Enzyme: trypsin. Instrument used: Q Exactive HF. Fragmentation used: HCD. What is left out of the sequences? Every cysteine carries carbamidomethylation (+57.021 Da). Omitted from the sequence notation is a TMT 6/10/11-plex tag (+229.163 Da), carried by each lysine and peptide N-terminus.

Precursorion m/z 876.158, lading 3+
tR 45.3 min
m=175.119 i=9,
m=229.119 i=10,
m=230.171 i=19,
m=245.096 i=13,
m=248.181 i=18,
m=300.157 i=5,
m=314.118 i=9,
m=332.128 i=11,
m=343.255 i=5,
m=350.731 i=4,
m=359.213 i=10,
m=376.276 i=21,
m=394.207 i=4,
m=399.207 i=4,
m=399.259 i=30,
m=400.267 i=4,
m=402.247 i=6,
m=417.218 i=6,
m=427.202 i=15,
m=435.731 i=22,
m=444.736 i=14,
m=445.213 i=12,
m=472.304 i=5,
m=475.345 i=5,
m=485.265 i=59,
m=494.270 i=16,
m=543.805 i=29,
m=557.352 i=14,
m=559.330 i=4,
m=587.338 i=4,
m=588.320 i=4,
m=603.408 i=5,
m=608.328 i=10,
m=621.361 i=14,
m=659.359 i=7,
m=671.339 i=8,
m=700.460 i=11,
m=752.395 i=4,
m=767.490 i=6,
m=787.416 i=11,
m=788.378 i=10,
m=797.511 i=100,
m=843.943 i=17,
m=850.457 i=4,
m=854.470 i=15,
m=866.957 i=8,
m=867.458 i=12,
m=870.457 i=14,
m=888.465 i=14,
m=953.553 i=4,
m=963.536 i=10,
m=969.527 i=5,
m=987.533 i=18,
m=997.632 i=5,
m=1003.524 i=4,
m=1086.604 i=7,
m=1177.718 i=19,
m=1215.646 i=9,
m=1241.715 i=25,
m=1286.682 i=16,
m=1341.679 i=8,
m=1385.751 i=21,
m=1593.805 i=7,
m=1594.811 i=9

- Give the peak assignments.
  - 376.276: y1 +K
- 475.345: y2 +V
- 603.408: y3 +Q
- 700.460: y4 +P
- 350.731: y4++
- 797.511: y5 +P
- 399.259: y5++
- 997.632: y7 +SL
- 1241.715: y9 +PM(+15.99)
- 621.361: y9++
- 588.320: b4
- 659.359: b5 +A
- 787.416: b7 +GA
- 888.465: b8 +T
- 987.533: b9 +V
- 1086.604: b10 +V
- 1215.646: b11 +E
- 1286.682: b12 +A
- 1385.751: b13 +V
- 1177.718: y9-CH4SO
- 870.457: b8-H2O
- 969.527: b9-H2O
- 229.119: int(VE)
- 245.096: int(PM(+15.99))
- 300.157: int(VEA)
- 314.118: int(PM(+15.99)S-H2O)
- 332.128: int(PM(+15.99)S)
- 445.213: int(PM(+15.99)SL)
- 230.171: tag ion

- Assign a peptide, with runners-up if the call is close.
  GTEAAGATVVEAVPM(+15.99)SLPPQVK, probability 99%
Probable second peptide in the scan: ELSFSGIPCEGGLR (2+), giving y1 175.119, y4 402.247, b3 559.330, y7 788.378, b6 850.457, b7 963.536